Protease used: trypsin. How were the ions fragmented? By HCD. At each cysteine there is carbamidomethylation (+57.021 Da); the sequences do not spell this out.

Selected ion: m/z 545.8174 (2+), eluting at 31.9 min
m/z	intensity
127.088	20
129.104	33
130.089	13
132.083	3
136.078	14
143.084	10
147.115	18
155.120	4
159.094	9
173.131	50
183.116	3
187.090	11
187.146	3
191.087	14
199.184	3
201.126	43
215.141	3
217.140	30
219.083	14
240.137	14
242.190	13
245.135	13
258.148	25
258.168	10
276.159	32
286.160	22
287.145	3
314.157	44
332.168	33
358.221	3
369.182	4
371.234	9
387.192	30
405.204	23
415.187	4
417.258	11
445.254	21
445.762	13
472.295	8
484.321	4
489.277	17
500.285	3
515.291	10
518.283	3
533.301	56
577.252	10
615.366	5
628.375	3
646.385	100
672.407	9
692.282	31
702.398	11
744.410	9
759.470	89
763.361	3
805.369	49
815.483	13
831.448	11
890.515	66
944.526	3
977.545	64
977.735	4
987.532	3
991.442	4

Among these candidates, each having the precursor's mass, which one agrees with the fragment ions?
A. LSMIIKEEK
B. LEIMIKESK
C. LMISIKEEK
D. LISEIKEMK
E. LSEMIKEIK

A; LSMIIKEEK.

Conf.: almost certain, 99%
Annotation: 129.104 [y1-18], 130.089 [y1-17], 147.115 [y1], 173.131 [a2], 183.116 [b2-18], 191.087 [int(SM-28)], 201.126 [b2], 217.140 [int(MI-28)], 219.083 [int(SM)], 242.190 [int(IK)], 245.135 [int(MI)], 258.148 [y2-18], 276.159 [y2], 314.157 [b3-18], 332.168 [b3], 358.221 [int(MII)], 371.234 [y6-18^2+], 387.192 [y3-18], 405.204 [y3], 417.258 [a4], 445.254 [b4], 445.762 [y7^2+], 484.321 [int(IIKE)], 489.277 [y8^2+], 515.291 [y4-18], 533.301 [y4], 628.375 [y5-18], 646.385 [y5], 759.470 [y6], 815.483 [b7], 890.515 [y7], 944.526 [b8], 977.545 [y8]